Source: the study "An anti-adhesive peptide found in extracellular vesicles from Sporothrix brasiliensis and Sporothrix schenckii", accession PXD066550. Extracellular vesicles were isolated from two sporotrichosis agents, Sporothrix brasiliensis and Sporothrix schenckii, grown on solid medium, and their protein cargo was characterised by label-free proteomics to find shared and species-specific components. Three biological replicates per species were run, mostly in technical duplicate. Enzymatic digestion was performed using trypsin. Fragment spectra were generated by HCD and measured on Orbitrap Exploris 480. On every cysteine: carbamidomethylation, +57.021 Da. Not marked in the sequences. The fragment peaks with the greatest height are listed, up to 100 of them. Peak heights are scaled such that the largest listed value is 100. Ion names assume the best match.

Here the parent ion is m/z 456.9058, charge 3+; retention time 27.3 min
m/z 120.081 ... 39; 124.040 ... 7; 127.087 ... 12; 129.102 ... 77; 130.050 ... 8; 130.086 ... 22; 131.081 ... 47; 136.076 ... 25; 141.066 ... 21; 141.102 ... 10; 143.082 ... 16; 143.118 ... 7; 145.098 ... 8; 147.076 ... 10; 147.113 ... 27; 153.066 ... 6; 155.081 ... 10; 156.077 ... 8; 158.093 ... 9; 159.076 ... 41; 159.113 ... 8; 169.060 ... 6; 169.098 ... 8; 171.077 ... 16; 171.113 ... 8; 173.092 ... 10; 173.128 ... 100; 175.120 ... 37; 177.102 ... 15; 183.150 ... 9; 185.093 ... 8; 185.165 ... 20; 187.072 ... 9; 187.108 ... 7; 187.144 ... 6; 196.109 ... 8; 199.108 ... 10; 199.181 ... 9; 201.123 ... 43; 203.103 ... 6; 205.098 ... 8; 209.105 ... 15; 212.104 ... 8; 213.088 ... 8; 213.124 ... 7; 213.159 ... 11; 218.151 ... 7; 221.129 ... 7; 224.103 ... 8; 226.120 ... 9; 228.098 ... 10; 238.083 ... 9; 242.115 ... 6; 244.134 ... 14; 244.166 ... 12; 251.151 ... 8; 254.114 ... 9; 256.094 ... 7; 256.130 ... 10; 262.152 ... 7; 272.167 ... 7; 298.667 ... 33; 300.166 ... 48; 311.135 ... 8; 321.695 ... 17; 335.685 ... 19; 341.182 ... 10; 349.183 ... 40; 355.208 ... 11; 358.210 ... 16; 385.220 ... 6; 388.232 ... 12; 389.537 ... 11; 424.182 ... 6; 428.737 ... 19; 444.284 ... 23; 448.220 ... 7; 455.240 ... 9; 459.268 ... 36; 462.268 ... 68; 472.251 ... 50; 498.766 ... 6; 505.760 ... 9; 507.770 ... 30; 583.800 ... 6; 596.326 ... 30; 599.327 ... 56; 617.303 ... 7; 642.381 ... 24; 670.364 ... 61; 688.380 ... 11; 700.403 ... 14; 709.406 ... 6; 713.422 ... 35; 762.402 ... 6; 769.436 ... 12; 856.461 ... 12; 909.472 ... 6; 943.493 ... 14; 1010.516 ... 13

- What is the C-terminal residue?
  K, that is, lysine.

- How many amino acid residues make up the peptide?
  Residues: 13.

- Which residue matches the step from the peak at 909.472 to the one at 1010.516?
  For a gap of 101.044, the match is threonine (T), with residue mass 101.048.

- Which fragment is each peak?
  147.113,y1
218.151,y2
145.098,y3^2
762.402,y7
909.472,y8
455.240,y8^2
1010.516,y9
505.760,y9^2
159.076,b2
129.102,y1-H2O
130.086,y1-NH3
201.123,y2-NH3
187.108,y4-NH3^2
141.066,b2-H2O
242.115,b3-H2O
341.182,b4-H2O
131.081,a2
120.081,F immonium

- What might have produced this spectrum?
  * SATVTFEKDTAAK, probability 99%

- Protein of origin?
  Protein vip1 (vip1, A0ABP0D157, Sporothrix eucalyptigena), residues 44 to 56.